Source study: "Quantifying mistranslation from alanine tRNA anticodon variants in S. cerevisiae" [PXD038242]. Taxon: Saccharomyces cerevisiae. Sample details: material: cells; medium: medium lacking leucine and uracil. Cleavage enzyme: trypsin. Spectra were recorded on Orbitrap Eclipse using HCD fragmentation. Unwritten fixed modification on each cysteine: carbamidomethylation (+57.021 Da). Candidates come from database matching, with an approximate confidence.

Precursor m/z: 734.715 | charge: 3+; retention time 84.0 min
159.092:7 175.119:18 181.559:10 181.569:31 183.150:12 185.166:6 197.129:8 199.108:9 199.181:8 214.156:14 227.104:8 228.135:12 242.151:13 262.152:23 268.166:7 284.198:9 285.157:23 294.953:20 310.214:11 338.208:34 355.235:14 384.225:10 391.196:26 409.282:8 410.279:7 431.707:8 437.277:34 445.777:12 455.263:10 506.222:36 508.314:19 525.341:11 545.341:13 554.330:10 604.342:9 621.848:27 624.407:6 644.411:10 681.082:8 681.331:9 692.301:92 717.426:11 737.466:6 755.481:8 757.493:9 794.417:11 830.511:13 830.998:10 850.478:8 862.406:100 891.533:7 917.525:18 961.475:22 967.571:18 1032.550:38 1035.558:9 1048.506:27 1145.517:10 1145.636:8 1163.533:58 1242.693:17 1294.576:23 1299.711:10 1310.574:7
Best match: QLIVAVNK(ac)MDSVK(ac)WDESR - high
Modified residues: acetylation on K8 and acetylation on K13; Chemical formula: C96H156N26O31S; Intensity explained: 60%; From protein: Elongation factor 1-alpha (TEF1, P02994); Location: 147-164; Species: Saccharomyces cerevisiae; Measured neutral mass: 2201.123 Da
Fragment annotation:
159.092  imm W
175.119  y1
214.156  a2
242.151  b2
262.152  y2
284.198  int(IVA)
285.157  int(NK(ac))
338.208  b3-NH3
355.235  b3
384.225  int(VNK(ac))
391.196  y3
431.707  y6 2+
437.277  b4-NH3
445.777  b8-H2O 2+
455.263  int(AVNK(ac))
506.222  y4
508.314  b5-NH3
525.341  b5
624.407  b6
692.301  y5
862.406  y6
891.533  b8-NH3
961.475  y7
1048.506  y8
1145.517  y9-H2O
1163.533  y9
1294.576  y10